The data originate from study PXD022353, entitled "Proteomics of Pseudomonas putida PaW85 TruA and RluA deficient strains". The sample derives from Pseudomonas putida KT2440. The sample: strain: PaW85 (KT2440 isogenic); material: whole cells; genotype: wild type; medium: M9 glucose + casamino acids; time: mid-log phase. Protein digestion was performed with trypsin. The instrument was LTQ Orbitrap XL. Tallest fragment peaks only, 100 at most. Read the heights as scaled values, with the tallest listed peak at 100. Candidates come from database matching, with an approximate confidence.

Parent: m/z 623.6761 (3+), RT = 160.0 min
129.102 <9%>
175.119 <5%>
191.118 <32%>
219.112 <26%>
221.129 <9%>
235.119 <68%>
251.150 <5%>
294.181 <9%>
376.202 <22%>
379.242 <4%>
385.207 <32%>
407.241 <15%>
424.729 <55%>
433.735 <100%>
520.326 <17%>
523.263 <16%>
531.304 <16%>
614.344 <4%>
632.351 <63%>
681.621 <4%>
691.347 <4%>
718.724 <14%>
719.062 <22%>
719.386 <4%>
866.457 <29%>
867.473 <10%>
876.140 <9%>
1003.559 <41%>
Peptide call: VGLHLTGPLDPHTGWIR
Chance of being right: 90%
Other candidates: n/a
Modified residues: none; Molecular formula: C86H133N25O22; Bonds covered: 7 of 16; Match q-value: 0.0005; Protein: 6-carboxy-5,6,7,8-tetrahydropterin synthase (queD, Q88KE9); Location: 34-50; Protein's organism: Pseudomonas putida; Measured neutral mass: 1868.006 Da
Fragment matches:
175.12  y1
531.30  y4
632.35  y5
385.21  y6^2
866.46  y7
433.74  y7^2
407.24  b4
520.33  b5
1003.56  b10
614.34  y5-H2O
376.20  y6-H2O^2
424.73  y7-H2O^2
129.10  a2
235.12  int. PH
251.15  int. LH